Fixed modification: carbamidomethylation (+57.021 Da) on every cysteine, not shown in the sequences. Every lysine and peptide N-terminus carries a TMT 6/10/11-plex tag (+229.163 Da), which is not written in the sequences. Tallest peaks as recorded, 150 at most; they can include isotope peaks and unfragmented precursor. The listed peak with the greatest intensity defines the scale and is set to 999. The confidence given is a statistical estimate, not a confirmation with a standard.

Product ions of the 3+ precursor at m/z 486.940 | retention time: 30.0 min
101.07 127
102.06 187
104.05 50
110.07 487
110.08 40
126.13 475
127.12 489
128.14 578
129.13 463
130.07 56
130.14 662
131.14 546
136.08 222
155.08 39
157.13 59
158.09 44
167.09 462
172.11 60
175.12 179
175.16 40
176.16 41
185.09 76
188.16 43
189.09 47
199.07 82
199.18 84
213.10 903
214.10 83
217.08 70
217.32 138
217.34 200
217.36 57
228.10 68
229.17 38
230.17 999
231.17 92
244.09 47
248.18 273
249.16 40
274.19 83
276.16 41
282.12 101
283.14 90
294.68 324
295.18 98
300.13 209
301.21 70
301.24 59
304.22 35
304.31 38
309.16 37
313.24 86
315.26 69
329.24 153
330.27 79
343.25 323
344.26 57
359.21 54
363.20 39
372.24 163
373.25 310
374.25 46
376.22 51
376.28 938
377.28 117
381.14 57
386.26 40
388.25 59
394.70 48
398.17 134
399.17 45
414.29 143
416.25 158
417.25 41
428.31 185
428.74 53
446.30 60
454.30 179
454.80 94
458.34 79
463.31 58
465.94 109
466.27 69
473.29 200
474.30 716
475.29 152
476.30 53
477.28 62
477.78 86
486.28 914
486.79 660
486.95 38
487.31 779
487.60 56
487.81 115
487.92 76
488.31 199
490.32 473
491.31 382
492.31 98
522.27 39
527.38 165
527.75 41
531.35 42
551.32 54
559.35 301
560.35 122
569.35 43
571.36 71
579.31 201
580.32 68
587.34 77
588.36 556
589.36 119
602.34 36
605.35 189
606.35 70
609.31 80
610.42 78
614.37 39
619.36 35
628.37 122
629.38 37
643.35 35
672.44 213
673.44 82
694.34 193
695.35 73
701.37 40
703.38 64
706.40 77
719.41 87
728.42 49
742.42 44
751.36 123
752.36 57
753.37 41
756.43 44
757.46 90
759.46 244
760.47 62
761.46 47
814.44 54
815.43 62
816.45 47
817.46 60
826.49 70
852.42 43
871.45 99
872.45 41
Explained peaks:
mz,ion
376.28,y1 +K
491.31,y2 +D
588.36,y3 +P
294.68,y3++
703.38,y4 +D
343.25,b1 +L
474.30,b2 +M
628.37,b4 +PG
756.43,b5 +Q
871.45,b6 +D
473.29,y2-H2O
315.26,a1
446.30,a2
283.14,PGQ internal
398.17,PGQD internal
101.07,imm(Q)
104.05,imm(M)
230.17,cleaved tag
126.13,reporter ion
127.12,reporter ion
128.14,reporter ion
129.13,reporter ion
130.14,reporter ion
131.14,reporter ion
231.17,cleaved tag isotope
295.18,y3++ isotope
344.26,b1 isotope
377.28,y1 isotope
399.17,PGQD internal isotope
492.31,y2 isotope
589.36,y3 isotope
629.38,b4 isotope
Peptide candidates:
* LMPGQDPDK | secure
Molecular formula: C58[13C]8H109N13[15N]2O19S | Theoretical neutral mass: 1457.7954 Da | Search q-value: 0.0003 | Residues whose order the peaks leave open: P3-G4

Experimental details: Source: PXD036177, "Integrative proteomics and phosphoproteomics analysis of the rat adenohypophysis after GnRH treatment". The sample was sourced from Rattus norvegicus. Sample conditions: material: adenohypophysis; multiplexed conditions: negative control and GnRH (gonadorelin) treated. Proteins were proteolysed with trypsin. Instrument used: Q Exactive HF. Fragmentation used: HCD.